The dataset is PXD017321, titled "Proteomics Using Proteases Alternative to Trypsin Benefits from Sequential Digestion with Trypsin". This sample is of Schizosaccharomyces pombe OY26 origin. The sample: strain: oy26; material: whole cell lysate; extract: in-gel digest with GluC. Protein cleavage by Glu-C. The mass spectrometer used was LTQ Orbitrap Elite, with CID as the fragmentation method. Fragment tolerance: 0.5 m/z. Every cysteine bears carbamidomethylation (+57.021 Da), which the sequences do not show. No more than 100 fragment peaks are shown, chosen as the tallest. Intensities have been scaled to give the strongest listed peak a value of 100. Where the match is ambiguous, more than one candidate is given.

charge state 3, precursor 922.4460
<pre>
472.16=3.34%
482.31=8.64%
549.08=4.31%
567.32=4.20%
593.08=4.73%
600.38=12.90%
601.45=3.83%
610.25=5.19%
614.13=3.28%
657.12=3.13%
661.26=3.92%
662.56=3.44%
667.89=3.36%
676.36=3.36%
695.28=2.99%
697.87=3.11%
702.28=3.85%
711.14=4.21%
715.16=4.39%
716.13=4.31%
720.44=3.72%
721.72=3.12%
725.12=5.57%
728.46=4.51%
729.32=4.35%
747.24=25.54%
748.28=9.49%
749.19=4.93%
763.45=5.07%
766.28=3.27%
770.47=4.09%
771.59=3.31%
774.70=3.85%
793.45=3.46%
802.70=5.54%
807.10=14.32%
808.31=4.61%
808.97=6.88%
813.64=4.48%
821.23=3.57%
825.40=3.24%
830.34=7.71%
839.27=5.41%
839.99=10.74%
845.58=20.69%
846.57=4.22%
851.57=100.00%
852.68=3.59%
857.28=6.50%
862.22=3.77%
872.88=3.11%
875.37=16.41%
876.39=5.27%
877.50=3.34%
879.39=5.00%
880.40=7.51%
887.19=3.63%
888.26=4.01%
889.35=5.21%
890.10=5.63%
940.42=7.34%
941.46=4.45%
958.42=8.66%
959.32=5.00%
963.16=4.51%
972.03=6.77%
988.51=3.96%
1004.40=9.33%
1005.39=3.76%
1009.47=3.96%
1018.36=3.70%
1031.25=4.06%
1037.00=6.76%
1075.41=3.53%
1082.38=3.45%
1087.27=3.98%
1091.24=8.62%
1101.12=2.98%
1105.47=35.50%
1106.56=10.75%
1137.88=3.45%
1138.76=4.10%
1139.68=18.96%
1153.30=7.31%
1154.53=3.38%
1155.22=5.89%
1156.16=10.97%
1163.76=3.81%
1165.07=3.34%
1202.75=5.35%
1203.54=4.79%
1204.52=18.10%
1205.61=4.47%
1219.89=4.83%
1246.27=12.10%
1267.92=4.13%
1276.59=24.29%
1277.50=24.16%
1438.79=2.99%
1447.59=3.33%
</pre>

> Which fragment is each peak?
y7 at 747.24 | y8 at 875.37 | y9 at 1004.40 | y10 at 1105.47 | y11 at 1204.52 | y15^2 at 807.10 | y23^2 at 1276.59 | y23^3 at 851.57 | b6 at 695.28 | y7 iso1 at 748.28 | y8 iso1 at 876.39 | y9 iso1 at 1005.39 | y10 iso1 at 1106.56 | y11 iso1 at 1205.61

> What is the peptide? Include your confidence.
VNPQQQKSQDSSSFVTEKPASSEKE [99%]

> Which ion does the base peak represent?
m/z: 851.57 | Ion: y23^3 | Description: the last 23 residues (PQQQKSQDSSSFVTEKPASSEKE), charge 3+

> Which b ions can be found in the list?
b6.

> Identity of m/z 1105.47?
For m/z 1105.47, the assignment is y10: the last 10 residues (TEKPASSEKE), charge 1+.

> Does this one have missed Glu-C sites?
Yes: after E17 and E23 (2 in all).